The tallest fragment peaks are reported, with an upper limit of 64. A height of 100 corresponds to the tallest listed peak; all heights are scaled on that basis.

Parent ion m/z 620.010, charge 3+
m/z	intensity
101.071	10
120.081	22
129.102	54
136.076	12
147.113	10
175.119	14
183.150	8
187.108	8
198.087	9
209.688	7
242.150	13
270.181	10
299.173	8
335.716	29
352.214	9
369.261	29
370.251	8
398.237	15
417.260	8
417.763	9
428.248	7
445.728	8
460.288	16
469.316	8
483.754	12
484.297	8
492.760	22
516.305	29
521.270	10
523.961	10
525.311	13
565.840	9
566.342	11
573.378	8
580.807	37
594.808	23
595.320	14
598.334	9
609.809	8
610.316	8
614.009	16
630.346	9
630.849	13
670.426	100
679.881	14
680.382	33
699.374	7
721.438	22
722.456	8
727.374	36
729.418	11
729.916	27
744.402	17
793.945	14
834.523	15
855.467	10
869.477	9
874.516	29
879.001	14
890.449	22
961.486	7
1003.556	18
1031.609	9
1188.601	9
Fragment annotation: 120.081 [b2-NH3++], 175.119 [y1], 335.716 [y6++], 369.261 [b3], 460.288 [y4], 483.754 [b8-H2O++], 492.760 [b8++], 521.270 [b9++], 573.378 [y5], 594.808 [b10++], 598.334 [b5], 614.009 [prec-H2O+++], 630.849 [y11++], 670.426 [y6], 699.374 [a6], 727.374 [b6], 855.467 [b7], 874.516 [y8], 1003.556 [y9], 1188.601 [b10]
Rank 1: VRLDNEKEGFPITAIR
Conf.: firm
Could also be: none
Mods: none
Backbone bonds with an ion: 10 of 15
Stretches of unproven order: V1-L3, D4-N5, T13-I15

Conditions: Sample source (organism): Homo sapiens. Experimental condition: material: cultured breast cancer cells. Digestion of the proteins employed trypsin. The spectra were recorded with HCD fragmentation.